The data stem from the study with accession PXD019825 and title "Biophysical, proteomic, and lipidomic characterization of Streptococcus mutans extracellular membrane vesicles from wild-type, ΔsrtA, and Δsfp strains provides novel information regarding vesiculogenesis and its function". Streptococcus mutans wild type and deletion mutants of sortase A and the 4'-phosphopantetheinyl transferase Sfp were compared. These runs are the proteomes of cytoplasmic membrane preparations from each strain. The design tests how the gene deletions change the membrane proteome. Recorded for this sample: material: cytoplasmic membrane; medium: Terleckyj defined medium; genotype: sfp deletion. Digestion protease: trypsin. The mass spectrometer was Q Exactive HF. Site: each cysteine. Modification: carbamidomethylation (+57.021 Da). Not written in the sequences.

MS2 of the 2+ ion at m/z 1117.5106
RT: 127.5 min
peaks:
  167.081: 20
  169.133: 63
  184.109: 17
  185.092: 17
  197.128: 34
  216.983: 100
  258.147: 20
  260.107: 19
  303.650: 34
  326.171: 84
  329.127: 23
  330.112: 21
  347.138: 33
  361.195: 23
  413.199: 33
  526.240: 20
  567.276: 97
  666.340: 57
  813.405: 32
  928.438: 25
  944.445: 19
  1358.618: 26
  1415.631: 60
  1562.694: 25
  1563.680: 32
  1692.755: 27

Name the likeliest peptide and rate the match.
QMSPVEFGGEMIDFVYEQK (confidence 0.99)

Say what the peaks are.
{"167.081": "int(SP-H2O)", "169.133": "int(PV-CO)", "185.092": "int(SP)", "197.128": "int(PV)", "258.147": "y2-NH3", "260.107": "b2", "326.171": "int(PVE)", "329.127": "b3-H2O", "330.112": "b3-NH3", "347.138": "b3", "413.199": "int(SPVE)", "526.240": "b5-NH3", "567.276": "y4", "666.340": "y5", "813.405": "y6", "928.438": "y7", "944.445": "y16++", "1358.618": "y11", "1415.631": "y12", "1562.694": "y13"}

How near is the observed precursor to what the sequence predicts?
The calculated m/z comes out at 1117.5108, for an error of -0.2 ppm.

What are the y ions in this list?
y4, y5, y6, y7, y11, y12, y13 and y16.